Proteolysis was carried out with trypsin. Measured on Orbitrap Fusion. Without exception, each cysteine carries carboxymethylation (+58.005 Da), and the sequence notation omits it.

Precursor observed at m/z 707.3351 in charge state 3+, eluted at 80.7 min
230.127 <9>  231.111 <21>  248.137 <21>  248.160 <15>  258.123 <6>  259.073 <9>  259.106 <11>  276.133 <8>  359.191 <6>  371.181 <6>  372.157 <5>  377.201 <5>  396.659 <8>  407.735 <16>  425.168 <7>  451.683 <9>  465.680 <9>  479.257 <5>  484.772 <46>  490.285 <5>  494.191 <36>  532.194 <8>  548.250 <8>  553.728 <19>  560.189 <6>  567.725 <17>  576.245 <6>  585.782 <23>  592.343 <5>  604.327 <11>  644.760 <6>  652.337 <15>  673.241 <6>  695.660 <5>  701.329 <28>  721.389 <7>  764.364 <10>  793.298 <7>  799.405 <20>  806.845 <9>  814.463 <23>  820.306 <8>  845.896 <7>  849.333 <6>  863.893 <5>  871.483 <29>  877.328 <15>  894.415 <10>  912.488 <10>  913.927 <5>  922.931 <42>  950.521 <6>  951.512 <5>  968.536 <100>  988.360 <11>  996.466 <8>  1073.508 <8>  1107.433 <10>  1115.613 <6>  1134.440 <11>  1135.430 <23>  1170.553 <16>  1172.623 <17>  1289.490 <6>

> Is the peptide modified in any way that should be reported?
None to report.

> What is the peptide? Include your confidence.
QFGPYCGHGFPGPLNIETK, 99%

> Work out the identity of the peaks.
y2: 248.160
y3: 377.201
y4: 490.285
y5: 604.327
y7: 814.463
y7^2: 407.735
y8: 871.483
y9: 968.536
y9^2: 484.772
y10: 1115.613
y11: 1172.623
y14^2: 764.364
y15^2: 845.896
y16^2: 894.415
y17^2: 922.931
y18^2: 996.466
b2: 276.133
y3-H2O: 359.191
y9-H2O: 950.521
y9-NH3: 951.512
y17-H2O^2: 913.927
b2-H2O: 258.123
b2-NH3: 259.106
b5-NH3: 576.245
b7-H2O: 793.298
b8-H2O^2: 465.680
b9-NH3: 988.360
b9-H2O^2: 494.191
b10-H2O: 1134.440
b10-NH3: 1135.430
b10-H2O^2: 567.725
b12-NH3: 1289.490
b12-H2O^2: 644.760
b15-H2O^2: 806.845
a2: 248.137
prec-H2O^3: 701.329
int(PGPLN): 479.257
int(PGPLNI): 592.343
int(PYCGHG): 673.241

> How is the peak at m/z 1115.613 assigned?
Ion y10 is the peak at m/z 1115.613: the last 10 residues (FPGPLNIETK), charge 1+.

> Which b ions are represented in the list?
b2.

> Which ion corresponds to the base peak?
At m/z 968.536 the ion is y9, which denotes the last 9 residues (PGPLNIETK), charge 1+.